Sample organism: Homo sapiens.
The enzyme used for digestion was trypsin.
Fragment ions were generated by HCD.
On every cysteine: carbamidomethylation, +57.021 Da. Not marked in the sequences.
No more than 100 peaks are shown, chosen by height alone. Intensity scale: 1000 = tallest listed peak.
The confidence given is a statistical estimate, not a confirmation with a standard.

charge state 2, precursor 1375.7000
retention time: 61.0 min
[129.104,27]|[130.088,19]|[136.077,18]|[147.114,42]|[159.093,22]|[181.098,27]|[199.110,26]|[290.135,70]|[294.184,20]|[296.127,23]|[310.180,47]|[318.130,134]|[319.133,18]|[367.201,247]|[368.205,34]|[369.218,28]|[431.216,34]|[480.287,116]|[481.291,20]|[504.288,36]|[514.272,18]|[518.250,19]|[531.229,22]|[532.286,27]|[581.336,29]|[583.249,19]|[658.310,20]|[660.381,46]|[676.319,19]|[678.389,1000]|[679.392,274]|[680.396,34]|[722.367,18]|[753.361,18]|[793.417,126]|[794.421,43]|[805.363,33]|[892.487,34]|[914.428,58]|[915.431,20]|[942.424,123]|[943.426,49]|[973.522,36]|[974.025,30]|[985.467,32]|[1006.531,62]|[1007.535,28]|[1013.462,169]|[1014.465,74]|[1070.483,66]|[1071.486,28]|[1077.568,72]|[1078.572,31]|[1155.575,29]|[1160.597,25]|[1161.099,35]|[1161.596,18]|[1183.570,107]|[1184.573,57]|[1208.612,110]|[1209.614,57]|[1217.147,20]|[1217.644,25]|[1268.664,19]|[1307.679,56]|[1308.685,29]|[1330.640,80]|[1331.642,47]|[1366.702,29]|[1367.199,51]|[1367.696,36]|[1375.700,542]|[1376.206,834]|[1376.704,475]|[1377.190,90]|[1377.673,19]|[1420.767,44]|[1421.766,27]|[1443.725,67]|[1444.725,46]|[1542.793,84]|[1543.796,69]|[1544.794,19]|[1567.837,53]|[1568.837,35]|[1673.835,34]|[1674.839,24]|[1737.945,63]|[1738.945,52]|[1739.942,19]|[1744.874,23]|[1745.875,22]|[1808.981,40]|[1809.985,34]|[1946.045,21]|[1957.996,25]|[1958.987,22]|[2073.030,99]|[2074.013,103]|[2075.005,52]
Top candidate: MWISSAEHAGLFLVMANVDPTIGYK 0.99
Theoretical neutral mass: 2749.3608 Da | Precursor mass error: +9.0 ppm | Matched intensity: 94% | Bonds covered: 22 of 24 | From protein: Short/branched chain specific acyl-CoA dehydrogenase, mitochondrial (ACADSB, P45954) | Organism: Homo sapiens
Ion assignments: y1-H2O at 129.104 | y1-NH3 at 130.088 | immonium Y at 136.077 | y1 at 147.114 | immonium W at 159.093 | internal PT-H2O at 181.098 | internal PT at 199.110 | a2 at 290.135 | y2 at 310.180 | b2 at 318.130 | b2 isotope at 319.133 | y3 at 367.201 | y3 isotope at 368.205 | internal PTIG at 369.218 | b3 at 431.216 | y4 at 480.287 | y4 isotope at 481.291 | b4 at 518.250 | internal PTIGY at 532.286 | y5 at 581.336 | b6-H2O at 658.310 | y6-H2O at 660.381 | b6 at 676.319 | y6 at 678.389 | y6 isotope at 679.392 | y6 2nd isotope at 680.396 | b13++ at 722.367 | y7 at 793.417 | y7 isotope at 794.421 | b7 at 805.363 | y8 at 892.487 | a8 at 914.428 | a8 isotope at 915.431 | b8 at 942.424 | b8 isotope at 943.426 | y18++ at 973.522 | y18++ isotope at 974.025 | a9 at 985.467 | y9 at 1006.531 | y9 isotope at 1007.535 | b9 at 1013.462 | b9 isotope at 1014.465 | b10 at 1070.483 | b10 isotope at 1071.486 | y10 at 1077.568 | y10 isotope at 1078.572 | a11 at 1155.575 | y22++ at 1160.597 | y22++ isotope at 1161.099 | y22++ 2nd isotope at 1161.596 | b11 at 1183.570 | b11 isotope at 1184.573 | y11 at 1208.612 | y11 isotope at 1209.614 | y23++ at 1217.147 | y23++ isotope at 1217.644 | y12 at 1307.679 | y12 isotope at 1308.685 | b12 at 1330.640 | b12 isotope at 1331.642 | precursor-H2O++ at 1366.702 | precursor-H2O++ isotope at 1367.199 | precursor-H2O++ 2nd isotope at 1367.696 | precursor++ at 1375.700 | precursor++ isotope at 1376.206 | precursor++ 2nd isotope at 1376.704 | y13 at 1420.767 | y13 isotope at 1421.766 | b13 at 1443.725 | b13 isotope at 1444.725 | b14 at 1542.793 | b14 isotope at 1543.796 | b14 2nd isotope at 1544.794 | y14 at 1567.837 | y14 isotope at 1568.837 | b15 at 1673.835 | b15 isotope at 1674.839 | y16 at 1737.945 | y16 isotope at 1738.945 | y16 2nd isotope at 1739.942 | b16 at 1744.874 | b16 isotope at 1745.875 | y17 at 1808.981 | y17 isotope at 1809.985 | y18 at 1946.045 | b18 at 1957.996 | b18 isotope at 1958.987 | b19 at 2073.030